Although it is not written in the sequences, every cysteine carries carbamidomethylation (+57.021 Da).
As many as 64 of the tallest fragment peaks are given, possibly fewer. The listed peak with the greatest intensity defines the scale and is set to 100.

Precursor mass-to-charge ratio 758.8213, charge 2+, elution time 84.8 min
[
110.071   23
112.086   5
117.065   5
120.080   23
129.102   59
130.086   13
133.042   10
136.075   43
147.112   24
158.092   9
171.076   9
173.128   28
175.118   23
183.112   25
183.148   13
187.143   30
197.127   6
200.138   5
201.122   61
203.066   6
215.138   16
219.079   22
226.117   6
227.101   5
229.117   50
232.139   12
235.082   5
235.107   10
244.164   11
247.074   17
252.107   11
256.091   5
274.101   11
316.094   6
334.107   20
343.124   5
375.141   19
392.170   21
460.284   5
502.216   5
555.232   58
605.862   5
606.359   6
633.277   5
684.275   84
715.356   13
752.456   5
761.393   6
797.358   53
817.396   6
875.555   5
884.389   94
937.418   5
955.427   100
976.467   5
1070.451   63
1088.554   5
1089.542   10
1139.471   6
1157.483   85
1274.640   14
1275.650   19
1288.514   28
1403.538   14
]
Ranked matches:
1. LDMSDASIEYCGR (0.99)
Modified residues: only the fixed ones | Theoretical neutral mass: 1515.6334 Da | Error: -3.5 ppm | Matched intensity: 67% | Backbone bonds with an ion: 11 of 12 | Measured neutral mass: 1515.628 Da
Assignments: 112.086 [Imm-R-NH3], 133.042 [Imm-C(cam)], 136.075 [Imm-Y], 158.092 [y1-NH3], 175.118 [y1], 201.122 [a2], 203.066 [internal SD], 219.079 [internal MS], 229.117 [b2], 232.139 [y2], 247.074 [internal DM], 256.091 [internal SDA-H2O], 274.101 [internal SDA], 316.094 [internal DMS-H2O], 334.107 [internal DMS], 375.141 [y3-NH3], 392.170 [y3], 555.232 [y4], 684.275 [y5], 797.358 [y6], 884.389 [y7], 937.418 [y8-H2O], 955.427 [y8], 1070.451 [y9], 1139.471 [y10-H2O], 1157.483 [y10], 1288.514 [y11]

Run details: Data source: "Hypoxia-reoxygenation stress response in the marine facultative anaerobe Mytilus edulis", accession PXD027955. Source organism: Mytilus edulis. Experimental condition: material: digestive gland mitochondria; extract: phosphoprotein enrichment; treatment: hypoxia-reoxygenation (10 min anoxia, 15 min reoxygenation). The digestion used trypsin. The instrument in this experiment was Q Exactive.